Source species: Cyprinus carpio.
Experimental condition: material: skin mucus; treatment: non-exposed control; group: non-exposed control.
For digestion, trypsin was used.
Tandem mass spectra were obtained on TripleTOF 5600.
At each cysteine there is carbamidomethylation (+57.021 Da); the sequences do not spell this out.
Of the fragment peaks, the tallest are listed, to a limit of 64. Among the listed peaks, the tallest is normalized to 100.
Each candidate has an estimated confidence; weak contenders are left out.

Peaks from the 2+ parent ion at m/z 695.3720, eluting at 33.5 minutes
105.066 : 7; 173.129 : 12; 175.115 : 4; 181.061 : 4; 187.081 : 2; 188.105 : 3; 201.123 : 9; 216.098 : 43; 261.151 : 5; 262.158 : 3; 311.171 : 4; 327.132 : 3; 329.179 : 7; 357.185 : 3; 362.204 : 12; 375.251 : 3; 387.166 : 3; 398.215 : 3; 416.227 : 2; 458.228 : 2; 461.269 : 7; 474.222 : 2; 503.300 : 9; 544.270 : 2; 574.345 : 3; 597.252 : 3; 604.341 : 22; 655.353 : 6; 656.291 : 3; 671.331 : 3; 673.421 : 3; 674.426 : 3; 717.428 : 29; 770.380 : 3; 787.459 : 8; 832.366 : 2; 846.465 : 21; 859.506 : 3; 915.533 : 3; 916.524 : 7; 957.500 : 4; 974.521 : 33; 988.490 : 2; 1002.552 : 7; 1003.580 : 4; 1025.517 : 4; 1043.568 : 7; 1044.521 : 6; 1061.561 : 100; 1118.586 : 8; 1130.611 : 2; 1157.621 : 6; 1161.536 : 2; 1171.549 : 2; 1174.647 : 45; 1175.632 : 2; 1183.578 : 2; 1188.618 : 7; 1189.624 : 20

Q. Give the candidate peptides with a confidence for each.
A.
1. SQISQELTQTVR (confidence 99%)

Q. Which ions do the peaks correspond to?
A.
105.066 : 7 ?; 173.129 : 12 internal-IS-CO; 175.115 : 4 ?; 181.061 : 4 ?; 187.081 : 2 ?; 188.105 : 3 a2+; 201.123 : 9 internal-IS; 216.098 : 43 b2+; 261.151 : 5 ?; 262.158 : 3 ?; 311.171 : 4 b3-H2O+; 327.132 : 3 ?; 329.179 : 7 b3+; 357.185 : 3 ?; 362.204 : 12 ?; 375.251 : 3 ?; 387.166 : 3 ?; 398.215 : 3 ?; 416.227 : 2 ?; 458.228 : 2 ?; 461.269 : 7 ?; 474.222 : 2 ?; 503.300 : 9 y4+; 544.270 : 2 b5+; 574.345 : 3 ?; 597.252 : 3 ?; 604.341 : 22 y5+; 655.353 : 6 ?; 656.291 : 3 b6-NH3+; 671.331 : 3 ?; 673.421 : 3 ?; 674.426 : 3 ?; 717.428 : 29 y6+; 770.380 : 3 ?; 787.459 : 8 ?; 832.366 : 2 ?; 846.465 : 21 y7+; 859.506 : 3 ?; 915.533 : 3 ?; 916.524 : 7 ?; 957.500 : 4 y8-NH3+; 974.521 : 33 y8+; 988.490 : 2 ?; 1002.552 : 7 ?; 1003.580 : 4 ?; 1025.517 : 4 ?; 1043.568 : 7 y9-H2O+; 1044.521 : 6 y9-NH3+; 1061.561 : 100 y9+; 1118.586 : 8 ?; 1130.611 : 2 ?; 1157.621 : 6 y10-NH3+; 1161.536 : 2 ?; 1171.549 : 2 ?; 1174.647 : 45 y10+; 1175.632 : 2 ?; 1183.578 : 2 ?; 1188.618 : 7 ?; 1189.624 : 20 ?

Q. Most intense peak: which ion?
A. mz=1061.561; ion=y9+; description=the last 9 residues (SQELTQTVR), charge 1+